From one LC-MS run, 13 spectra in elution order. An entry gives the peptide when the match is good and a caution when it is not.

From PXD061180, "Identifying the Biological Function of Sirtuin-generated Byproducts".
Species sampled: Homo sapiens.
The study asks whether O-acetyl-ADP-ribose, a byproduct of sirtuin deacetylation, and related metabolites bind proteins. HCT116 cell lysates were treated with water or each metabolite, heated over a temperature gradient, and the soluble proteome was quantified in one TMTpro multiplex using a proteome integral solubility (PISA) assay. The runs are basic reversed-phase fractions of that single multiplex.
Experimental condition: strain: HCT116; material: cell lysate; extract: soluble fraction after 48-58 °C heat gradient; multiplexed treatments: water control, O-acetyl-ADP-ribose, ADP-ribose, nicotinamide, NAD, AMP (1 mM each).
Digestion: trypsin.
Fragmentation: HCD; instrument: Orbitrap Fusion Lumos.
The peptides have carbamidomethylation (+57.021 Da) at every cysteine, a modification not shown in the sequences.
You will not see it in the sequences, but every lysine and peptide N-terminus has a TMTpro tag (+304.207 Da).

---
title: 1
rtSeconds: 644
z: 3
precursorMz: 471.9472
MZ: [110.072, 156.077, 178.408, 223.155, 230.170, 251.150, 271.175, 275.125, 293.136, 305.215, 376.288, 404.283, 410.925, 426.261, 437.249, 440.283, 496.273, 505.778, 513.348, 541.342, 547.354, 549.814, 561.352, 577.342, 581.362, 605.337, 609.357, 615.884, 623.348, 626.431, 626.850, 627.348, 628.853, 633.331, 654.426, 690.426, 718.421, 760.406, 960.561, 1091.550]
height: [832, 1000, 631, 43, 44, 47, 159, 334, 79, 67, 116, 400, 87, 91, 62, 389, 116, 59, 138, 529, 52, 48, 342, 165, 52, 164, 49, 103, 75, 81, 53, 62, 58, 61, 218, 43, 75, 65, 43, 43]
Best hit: unassigned

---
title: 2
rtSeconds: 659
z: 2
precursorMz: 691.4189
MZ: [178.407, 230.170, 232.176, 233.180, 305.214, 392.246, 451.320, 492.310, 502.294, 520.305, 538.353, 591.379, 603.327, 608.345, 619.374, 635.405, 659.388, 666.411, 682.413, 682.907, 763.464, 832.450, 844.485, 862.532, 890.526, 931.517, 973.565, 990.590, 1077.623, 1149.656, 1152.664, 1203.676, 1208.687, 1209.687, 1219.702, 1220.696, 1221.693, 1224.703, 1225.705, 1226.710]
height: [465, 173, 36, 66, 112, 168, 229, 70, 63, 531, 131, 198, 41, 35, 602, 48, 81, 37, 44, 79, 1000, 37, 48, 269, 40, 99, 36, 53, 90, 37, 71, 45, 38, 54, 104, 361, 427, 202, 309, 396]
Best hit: SQVQPSK (confidence 0.65)
Ion assignments: 451.320 = y1, 538.353 = y2, 635.405 = y3, 763.464 = y4, 862.532 = y5, 990.590 = y6, 392.246 = b1, 520.305 = b2, 619.374 = b3, 844.485 = b5, 931.517 = b6, 973.565 = y6-NH3, 502.294 = b2-H2O, 492.310 = a2, 591.379 = a3, 682.413 = prec-H2O++, 682.907 = prec-NH3++, 305.214 = whole tag

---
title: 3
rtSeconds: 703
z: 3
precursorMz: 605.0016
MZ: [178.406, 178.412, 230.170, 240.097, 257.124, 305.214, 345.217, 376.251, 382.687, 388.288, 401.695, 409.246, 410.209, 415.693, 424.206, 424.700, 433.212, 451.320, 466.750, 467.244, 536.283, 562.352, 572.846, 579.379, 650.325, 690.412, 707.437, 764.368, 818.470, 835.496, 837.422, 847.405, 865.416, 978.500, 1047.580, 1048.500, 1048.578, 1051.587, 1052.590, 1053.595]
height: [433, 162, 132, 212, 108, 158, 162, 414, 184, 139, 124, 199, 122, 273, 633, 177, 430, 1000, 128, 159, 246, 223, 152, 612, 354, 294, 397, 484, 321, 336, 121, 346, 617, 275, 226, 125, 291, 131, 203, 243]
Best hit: unidentified

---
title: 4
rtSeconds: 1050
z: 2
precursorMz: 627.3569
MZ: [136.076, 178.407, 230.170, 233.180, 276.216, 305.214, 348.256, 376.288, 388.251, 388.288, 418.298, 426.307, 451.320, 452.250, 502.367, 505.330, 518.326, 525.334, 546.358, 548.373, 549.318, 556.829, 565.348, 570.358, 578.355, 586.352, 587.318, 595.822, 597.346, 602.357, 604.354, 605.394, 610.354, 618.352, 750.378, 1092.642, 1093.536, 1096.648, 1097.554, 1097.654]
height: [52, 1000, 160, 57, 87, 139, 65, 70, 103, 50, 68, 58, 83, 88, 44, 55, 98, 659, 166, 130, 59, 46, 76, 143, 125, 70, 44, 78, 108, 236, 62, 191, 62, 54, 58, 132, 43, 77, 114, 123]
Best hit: unassigned

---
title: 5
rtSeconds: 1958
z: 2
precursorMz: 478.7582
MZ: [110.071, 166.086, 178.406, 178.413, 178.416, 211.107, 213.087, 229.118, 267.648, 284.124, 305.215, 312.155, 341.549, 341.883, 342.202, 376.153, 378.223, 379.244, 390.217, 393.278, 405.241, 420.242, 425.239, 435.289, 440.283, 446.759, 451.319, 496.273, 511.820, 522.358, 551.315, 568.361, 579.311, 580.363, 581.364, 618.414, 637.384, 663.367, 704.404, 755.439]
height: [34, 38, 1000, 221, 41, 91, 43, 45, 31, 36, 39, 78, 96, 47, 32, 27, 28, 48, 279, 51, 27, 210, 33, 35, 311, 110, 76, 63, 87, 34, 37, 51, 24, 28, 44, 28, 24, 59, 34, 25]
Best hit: not identified

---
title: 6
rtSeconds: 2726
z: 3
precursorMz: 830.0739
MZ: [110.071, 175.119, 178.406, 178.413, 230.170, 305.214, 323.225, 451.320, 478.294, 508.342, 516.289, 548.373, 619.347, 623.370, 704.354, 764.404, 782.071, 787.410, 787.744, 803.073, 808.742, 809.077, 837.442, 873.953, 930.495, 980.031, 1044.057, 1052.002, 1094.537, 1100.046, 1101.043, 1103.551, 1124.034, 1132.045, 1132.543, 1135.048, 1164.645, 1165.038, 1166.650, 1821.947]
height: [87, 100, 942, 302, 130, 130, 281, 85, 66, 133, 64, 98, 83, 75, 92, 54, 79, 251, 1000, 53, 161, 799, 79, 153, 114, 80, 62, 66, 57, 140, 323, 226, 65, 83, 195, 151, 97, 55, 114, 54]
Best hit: no peptide assigned

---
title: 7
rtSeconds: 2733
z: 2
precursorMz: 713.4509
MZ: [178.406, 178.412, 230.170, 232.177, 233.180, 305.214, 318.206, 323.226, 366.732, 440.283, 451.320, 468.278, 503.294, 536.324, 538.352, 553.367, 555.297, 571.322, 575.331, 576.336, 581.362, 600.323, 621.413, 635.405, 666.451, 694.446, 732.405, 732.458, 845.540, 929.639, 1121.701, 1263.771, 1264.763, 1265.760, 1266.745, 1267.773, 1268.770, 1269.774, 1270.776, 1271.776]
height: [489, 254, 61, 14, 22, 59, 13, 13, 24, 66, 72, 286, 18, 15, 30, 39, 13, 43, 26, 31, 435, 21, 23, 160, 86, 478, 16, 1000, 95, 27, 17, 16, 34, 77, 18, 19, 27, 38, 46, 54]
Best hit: YLLPPSK (confidence 0.95)
Error: -1.1 ppm | Intensity explained: 66% | Backbone bonds with an ion: 6 of 6 | Species: Homo sapiens | Residues whose order the peaks leave open: none
Ion assignments: 451.320 = y1, 538.352 = y2, 635.405 = y3, 732.458 = y4, 366.732 = y4++, 845.540 = y5, 468.278 = b1, 581.362 = b2, 694.446 = b3, 440.283 = a1, 553.367 = a2, 666.451 = a3, 305.214 = whole tag

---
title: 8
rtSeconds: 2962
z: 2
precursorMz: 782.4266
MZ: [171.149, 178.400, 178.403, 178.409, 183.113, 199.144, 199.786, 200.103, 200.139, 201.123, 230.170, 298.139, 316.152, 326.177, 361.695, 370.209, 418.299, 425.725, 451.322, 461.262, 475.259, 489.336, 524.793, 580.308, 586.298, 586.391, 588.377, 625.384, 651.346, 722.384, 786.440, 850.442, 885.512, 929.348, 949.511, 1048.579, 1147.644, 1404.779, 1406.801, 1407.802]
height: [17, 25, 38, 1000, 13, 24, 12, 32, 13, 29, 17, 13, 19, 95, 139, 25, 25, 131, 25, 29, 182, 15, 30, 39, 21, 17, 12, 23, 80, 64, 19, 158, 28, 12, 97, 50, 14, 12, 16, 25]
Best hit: none found

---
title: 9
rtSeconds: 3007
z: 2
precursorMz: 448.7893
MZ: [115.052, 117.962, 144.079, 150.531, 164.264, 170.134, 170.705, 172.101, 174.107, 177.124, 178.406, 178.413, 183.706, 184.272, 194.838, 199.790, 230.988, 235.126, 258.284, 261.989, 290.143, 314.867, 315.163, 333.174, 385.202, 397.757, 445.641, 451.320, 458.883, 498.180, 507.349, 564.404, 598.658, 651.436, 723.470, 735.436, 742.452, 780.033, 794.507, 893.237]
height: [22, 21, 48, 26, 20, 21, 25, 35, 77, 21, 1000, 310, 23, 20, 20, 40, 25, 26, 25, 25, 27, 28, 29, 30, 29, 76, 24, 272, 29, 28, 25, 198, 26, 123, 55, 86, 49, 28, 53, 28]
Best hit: no confident match

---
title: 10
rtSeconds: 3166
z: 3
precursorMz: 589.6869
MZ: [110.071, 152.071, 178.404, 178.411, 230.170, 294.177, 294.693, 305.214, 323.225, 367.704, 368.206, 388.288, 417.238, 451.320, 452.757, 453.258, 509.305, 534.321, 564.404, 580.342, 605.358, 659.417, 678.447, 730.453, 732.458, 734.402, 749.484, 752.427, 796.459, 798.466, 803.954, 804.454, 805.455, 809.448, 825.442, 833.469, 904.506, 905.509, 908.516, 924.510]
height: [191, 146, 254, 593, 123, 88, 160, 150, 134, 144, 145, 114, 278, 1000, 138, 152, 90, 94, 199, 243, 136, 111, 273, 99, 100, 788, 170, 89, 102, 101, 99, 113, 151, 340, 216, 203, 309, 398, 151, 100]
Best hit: unidentified

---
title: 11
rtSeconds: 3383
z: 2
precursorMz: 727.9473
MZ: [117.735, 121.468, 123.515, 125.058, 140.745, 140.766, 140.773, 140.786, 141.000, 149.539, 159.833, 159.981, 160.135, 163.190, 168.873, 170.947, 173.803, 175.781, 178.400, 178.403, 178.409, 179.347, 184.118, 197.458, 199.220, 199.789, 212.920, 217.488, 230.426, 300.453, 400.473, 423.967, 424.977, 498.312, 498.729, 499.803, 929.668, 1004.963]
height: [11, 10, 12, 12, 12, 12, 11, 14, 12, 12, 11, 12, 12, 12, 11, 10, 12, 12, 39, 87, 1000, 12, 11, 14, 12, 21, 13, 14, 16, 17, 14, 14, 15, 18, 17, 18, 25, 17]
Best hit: unassigned

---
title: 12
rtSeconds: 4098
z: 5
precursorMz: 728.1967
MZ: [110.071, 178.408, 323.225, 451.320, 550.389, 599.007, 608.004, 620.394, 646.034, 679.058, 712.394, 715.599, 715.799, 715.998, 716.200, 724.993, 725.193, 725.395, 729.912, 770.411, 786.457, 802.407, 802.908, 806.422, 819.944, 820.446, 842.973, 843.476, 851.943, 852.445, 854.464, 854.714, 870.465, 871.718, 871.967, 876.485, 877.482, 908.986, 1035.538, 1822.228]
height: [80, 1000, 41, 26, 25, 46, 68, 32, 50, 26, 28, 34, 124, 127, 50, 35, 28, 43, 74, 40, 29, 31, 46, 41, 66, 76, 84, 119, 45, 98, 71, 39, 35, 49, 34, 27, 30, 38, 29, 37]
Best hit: unidentified

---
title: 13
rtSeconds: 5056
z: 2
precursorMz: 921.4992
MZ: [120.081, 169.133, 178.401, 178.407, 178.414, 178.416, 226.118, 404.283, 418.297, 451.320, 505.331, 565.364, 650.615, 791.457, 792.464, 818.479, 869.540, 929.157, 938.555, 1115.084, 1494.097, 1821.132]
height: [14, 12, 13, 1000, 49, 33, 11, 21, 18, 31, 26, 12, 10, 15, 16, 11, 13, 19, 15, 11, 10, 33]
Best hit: no peptide assigned